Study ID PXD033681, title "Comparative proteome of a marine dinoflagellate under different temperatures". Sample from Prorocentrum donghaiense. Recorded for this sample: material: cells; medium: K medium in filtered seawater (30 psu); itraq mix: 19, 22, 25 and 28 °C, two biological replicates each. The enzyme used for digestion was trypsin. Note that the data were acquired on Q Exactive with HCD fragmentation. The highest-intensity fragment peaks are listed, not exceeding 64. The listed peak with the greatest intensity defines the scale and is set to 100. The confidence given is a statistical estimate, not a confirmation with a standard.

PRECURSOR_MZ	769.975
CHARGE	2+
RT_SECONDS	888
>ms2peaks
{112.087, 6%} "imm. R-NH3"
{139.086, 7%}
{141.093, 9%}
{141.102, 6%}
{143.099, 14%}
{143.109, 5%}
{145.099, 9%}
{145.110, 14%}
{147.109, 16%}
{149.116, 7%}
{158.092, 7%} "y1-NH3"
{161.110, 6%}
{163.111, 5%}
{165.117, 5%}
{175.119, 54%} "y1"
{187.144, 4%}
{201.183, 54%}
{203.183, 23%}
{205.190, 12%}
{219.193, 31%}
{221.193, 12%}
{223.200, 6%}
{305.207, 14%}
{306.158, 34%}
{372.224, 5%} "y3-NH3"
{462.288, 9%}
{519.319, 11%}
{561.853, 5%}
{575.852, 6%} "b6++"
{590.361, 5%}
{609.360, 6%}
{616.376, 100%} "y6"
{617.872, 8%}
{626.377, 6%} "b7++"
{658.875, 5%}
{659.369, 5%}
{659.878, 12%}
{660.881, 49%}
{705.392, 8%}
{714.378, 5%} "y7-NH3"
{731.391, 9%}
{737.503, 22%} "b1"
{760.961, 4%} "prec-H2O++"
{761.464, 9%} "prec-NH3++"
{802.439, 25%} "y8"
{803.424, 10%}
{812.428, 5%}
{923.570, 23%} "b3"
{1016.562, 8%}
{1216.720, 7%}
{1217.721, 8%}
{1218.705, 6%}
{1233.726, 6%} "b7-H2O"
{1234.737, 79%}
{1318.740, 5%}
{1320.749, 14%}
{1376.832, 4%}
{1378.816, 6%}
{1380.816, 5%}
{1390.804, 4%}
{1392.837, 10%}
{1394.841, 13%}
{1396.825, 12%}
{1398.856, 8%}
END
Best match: [+304.2054]-K[+304.2054]ADGGLTLR
P(correct): 99%
Matched intensity: 31%
Bonds covered: 5 of 8
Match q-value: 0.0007
Source protein: UTP--glucose-1-phosphate uridylyltransferase (PCOR1329_LOCUS24162, A0ABN9RVS9)
Residues: 258-266
Observed mass: 1537.935 Da